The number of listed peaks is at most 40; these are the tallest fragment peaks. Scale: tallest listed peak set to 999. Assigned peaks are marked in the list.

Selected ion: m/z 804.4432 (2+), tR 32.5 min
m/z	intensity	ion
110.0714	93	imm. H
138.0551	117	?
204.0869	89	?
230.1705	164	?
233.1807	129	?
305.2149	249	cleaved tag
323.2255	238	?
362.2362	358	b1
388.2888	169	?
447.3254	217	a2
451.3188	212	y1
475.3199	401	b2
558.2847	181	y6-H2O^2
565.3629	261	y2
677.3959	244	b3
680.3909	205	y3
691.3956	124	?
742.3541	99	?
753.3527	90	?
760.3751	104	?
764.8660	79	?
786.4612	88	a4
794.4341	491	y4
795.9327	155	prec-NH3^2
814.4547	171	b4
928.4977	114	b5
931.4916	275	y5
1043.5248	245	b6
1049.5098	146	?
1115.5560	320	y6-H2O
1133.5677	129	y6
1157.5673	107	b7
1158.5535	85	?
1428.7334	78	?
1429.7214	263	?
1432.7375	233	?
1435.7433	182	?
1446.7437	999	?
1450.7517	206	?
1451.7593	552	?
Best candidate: (+304.21)-GIW(+15.99)HNDNK(+304.21)
Reliability: 0.90
Calculated monoisotopic mass: 1606.8713 Da
Share of listed intensity explained: 52%
Bonds covered: 7 of 7
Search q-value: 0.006
Neutral mass: 1606.872 Da
Residues the ladder does not order: none

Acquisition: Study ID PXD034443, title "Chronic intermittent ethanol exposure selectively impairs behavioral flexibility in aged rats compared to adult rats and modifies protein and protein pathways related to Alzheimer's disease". Sample organism: Rattus norvegicus. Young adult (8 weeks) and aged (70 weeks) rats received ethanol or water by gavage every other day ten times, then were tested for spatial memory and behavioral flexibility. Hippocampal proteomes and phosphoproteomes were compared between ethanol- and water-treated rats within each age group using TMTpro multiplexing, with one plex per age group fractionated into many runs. Sample details: material: hippocampus; time: young adult (8 weeks old at start); tmt mix: ethanol gavage and water gavage rats; fraction: 4. The protease used was trypsin. Data were collected on Q Exactive HF.